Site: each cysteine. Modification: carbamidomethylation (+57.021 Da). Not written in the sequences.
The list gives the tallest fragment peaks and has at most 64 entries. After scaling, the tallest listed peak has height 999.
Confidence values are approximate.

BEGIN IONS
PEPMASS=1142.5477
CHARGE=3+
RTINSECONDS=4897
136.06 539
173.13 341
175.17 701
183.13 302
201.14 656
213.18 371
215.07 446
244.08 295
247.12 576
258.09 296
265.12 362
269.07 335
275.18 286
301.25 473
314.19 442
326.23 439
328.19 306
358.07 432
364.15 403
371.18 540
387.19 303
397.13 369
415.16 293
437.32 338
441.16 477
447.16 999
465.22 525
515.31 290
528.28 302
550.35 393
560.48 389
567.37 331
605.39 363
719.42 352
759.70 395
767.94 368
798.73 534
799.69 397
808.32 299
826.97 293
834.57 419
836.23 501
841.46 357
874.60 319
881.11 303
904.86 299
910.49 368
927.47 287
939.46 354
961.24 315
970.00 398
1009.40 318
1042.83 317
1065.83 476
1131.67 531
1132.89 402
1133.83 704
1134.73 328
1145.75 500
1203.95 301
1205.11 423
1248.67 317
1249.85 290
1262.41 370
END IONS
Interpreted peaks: 371.18 [y3 +HSK], 1065.83 [y19^2], 1262.41 [y22^2 +DYD], 201.14 [b2 +AE], 364.15 [b3 +Y], 465.22 [b4 +T], 173.13 [a2], 136.06 [immonium Y]
Suggested sequence: AEYTLPDLDYDYGALEPHISGQINELHHSK (90%)
Modified residues: none; Molecular formula: C153H225N39O51; Monoisotopic mass: 3424.6212 Da; Cleavages seen: 6 of 29; Source protein: Superoxide dismutase [Mn] (sodA, A0R652); Position in protein: 2-31; Protein's organism: Mycolicibacterium smegmatis; Measured neutral mass: 3424.621 Da; Order taken from the database: A1-E2, L5-L8, D9-D11, Y12-H27, H28-K30

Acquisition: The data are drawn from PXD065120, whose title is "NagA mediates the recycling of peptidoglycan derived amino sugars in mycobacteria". The sample material stems from Mycolicibacterium smegmatis. The sample: material: whole cells; medium: Middlebrook 7H9; time: mid-exponential phase (OD600 0.8); genotype: wild type. Proteins were digested with trypsin. Run on Orbitrap Fusion. MS2 resolution: low (0.5 m/z tolerance).